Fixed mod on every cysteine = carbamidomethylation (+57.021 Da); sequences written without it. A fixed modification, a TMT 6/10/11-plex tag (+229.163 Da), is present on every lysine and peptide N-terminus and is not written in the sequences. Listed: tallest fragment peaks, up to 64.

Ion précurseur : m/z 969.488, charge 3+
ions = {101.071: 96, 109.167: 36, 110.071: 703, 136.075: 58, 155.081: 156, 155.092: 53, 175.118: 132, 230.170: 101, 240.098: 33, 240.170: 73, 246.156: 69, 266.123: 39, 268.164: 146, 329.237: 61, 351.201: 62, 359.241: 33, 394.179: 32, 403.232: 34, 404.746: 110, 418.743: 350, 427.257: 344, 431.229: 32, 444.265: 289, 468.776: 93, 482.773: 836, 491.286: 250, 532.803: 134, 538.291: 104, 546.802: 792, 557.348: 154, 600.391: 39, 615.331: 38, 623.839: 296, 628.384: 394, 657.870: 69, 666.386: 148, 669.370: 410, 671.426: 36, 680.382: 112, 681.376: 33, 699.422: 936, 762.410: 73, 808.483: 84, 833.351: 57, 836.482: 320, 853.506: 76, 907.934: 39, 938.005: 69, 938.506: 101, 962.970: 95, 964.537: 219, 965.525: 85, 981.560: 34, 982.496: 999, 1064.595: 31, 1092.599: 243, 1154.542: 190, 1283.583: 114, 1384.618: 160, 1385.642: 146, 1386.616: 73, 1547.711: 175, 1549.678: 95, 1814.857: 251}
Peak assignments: 101.071 [imm Q], 110.071 [imm H], 136.075 [imm Y], 155.081 [int PG], 175.118 [y_1], 230.170 [intact tag], 246.156 [y_2], 266.123 [int HQ], 268.164 [int PGI], 329.237 [b_1], 359.241 [y_3], 394.179 [int HQQ], 418.743 [b_6(2+)], 431.229 [int PGIY], 444.265 [b_2], 482.773 [b_7(2+)], 538.291 [b_8-NH3(2+)], 546.802 [b_8(2+)], 557.348 [b_3], 600.391 [a_4], 615.331 [b_10-NH3(2+)], 623.839 [b_10(2+)], 628.384 [b_4], 669.370 [y_5], 671.426 [a_5], 680.382 [b_11(2+)], 699.422 [b_5], 808.483 [a_6], 836.482 [b_6], 907.934 [y_16(2+)], 964.537 [b_7], 982.496 [y_8], 1064.595 [a_8], 1092.599 [b_8], 1154.542 [y_10], 1283.583 [y_11], 1547.711 [y_13], 1814.857 [y_16]
Candidates:
  VDLAAHQQPGIYTEGDPTDFYLAR 99%
Share of listed intensity explained: 78% | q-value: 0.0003 | Observed mass: 2905.442 Da | Order not shown by the fragments: P9-G10, Y12-T13, G15-D16, P17-D19, F20-Y21

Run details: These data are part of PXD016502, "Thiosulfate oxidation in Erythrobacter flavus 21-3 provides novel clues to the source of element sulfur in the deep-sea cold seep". The sample was obtained from Qipengyuania flava. Conditions of this sample: strain: 21-3; genome: CP032228; material: cells; genotype: wild type; medium: 2216E marine broth in artificial seawater. The peptides come from proteins digested with trypsin. Tandem mass spectra were obtained on Q Exactive Plus by means of HCD fragmentation.